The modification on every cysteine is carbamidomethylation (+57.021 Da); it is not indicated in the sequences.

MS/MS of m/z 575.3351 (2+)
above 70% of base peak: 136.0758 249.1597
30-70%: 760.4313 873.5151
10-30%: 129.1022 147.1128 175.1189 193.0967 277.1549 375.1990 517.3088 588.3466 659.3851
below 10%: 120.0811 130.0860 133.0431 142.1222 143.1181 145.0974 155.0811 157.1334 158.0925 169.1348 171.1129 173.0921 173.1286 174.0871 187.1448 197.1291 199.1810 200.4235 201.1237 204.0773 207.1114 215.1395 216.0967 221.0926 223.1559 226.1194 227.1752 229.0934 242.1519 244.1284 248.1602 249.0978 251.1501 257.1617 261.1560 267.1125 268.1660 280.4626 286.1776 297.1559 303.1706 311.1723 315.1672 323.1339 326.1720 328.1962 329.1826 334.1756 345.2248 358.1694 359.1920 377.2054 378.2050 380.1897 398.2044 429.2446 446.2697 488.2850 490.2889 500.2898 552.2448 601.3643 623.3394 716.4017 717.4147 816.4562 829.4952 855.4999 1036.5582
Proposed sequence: LYLTAAATAVR
Reliability: secure
Modifications: none; Mass error: +0.3 ppm; Backbone bonds with an ion: 8 of 10; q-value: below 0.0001; Protein match: Small ribosomal subunit protein uS2 (rpsB, B4F2D3); Residues: 212-222; Taxon: Proteus mirabilis
Assignments: 136.0758 = immonium Y | 249.1597 = a2 | 760.4313 = y8 | 873.5151 = y9 | 277.1549 = b2 | 659.3851 = y7 | 588.3466 = y6 | 175.1189 = y1 | 517.3088 = y5 | 244.1284 = internal-TAA | 215.1395 = internal-LT | 226.1194 = internal-TAA-H2O | 197.1291 = internal-LT-H2O | 446.2697 = y4 | 257.1617 = y2-NH3 | 187.1448 = internal-LT-CO | 268.1660 = internal-LTA-H2O | 171.1129 = internal-AV | 143.1181 = internal-AV-CO | 315.1672 = internal-TAAA | 173.0921 = internal-TA | 145.0974 = internal-TA-CO | 158.0925 = y1-NH3 | 855.4999 = y9-H2O | 378.2050 = internal-YLT | 345.2248 = y3 | 155.0811 = internal-TA-H2O | 429.2446 = y4-NH3 | 286.1776 = internal-LTA | 328.1962 = y3-NH3
Likely also present: GYLSQLINNK, charge 2, m/z 575.32; its peaks: 147.1128 = y1 | 221.0926 = b2 | 261.1560 = y2 | 334.1756 = b3 | 375.1990 = y3 | 488.2850 = y4 | 601.3643 = y5 | 816.4562 = y7

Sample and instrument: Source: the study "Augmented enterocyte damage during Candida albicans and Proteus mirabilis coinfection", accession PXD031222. Species listed for the study: Candida albicans and Proteus mirabilis HI4320. Sample conditions: strain: HI4320; medium: KBM cell culture medium; treatment: none (unconditioned medium); time: 5 h. The digesting enzyme was trypsin. Which instrument? Q Exactive HF.